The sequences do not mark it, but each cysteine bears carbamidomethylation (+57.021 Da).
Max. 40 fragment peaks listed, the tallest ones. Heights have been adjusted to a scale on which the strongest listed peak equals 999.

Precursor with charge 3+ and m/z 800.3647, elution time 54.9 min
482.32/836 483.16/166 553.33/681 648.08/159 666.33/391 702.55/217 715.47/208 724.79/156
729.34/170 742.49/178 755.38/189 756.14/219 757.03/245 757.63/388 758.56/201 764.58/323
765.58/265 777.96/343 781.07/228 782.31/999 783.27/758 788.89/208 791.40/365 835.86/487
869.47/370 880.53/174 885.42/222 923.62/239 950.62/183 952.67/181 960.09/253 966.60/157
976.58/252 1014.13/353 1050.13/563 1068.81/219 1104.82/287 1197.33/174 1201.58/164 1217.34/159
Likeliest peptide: NWETVVSAVGCSSAADVLACM[+15.9949]R
Assignment confidence: very likely, 90%
Modifications: oxidation on M21; Elemental formula: C98H159N29O35S3; Neutral mass: 2398.072 Da
Interpreted peaks: y3 (482.32), y3 13C (483.16), y4 (553.33), y5 (666.33), b14++ (724.79), b6 (729.34), y14++ (757.03), y16++ (835.86), b8-H2O (869.47), y7 (880.53), y17++ (885.42), b19-H2O++ (950.62), y19-H2O++ (976.58), y20++ (1050.13)

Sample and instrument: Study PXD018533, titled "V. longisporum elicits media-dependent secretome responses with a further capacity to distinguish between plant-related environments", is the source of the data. Sample species: Verticillium longisporum. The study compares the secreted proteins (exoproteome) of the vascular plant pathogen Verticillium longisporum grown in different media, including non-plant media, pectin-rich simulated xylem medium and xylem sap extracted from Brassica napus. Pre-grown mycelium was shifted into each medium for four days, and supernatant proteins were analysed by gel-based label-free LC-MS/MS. Sample details: strain: Vl43; material: culture supernatant (exoproteome); medium: simulated xylem medium; time: 4 days in test medium after 4 days pre-culture. The digestion used trypsin. Recorded with CID fragmentation (instrument: LTQ Orbitrap Velos). Fragments were measured at unit resolution, so match them within 0.5 m/z.